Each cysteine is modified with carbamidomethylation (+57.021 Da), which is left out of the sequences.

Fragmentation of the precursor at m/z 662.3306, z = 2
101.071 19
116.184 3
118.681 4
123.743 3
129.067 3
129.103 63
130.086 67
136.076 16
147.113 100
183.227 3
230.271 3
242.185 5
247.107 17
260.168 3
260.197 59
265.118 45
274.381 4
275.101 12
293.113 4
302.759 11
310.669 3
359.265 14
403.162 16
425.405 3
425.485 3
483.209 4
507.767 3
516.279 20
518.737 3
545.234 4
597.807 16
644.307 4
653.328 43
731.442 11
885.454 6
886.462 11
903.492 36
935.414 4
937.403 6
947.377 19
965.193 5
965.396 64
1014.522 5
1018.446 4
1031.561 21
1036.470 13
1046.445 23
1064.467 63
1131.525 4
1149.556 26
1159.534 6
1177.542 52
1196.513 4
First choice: EYQGDRSEVLK (prob. 99%)
Calculated mass: 1322.6466 Da; Error: +0.0 ppm; Explained intensity: 89%; From protein: PDZ and LIM domain protein Zasp (Zasp52, A1ZA47); Residues: 194-204
Peaks accounted for: 101.07 is Q immonium; 129.10 is y_1-H2O; 130.09 is y_1-NH3; 136.08 is Y immonium; 147.11 is y_1; 242.19 is y_2-H2O; 260.20 is y_2; 265.12 is a_2; 275.10 is b_2-H2O; 293.11 is b_2; 359.27 is y_3; 403.16 is b_3-H2O; 507.77 is y_9-NH3 2+; 516.28 is y_9 2+; 597.81 is y_10 2+; 653.33 is precursor-H2O 2+; 731.44 is y_6; 886.46 is y_8-NH3; 903.49 is y_8; 937.40 is a_8; 947.38 is b_8-H2O; 965.40 is b_8; 1014.52 is y_9-NH3; 1031.56 is y_9; 1036.47 is a_9; 1046.45 is b_9-H2O; 1064.47 is b_9; 1149.56 is a_10; 1159.53 is b_10-H2O; 1177.54 is b_10

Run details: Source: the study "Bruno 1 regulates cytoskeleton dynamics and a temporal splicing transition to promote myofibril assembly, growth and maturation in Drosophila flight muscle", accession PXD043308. Sample from Drosophila melanogaster. The sample: material: flight muscle. The sample was digested using trypsin. How were the spectra acquired? On Q Exactive HF, using HCD.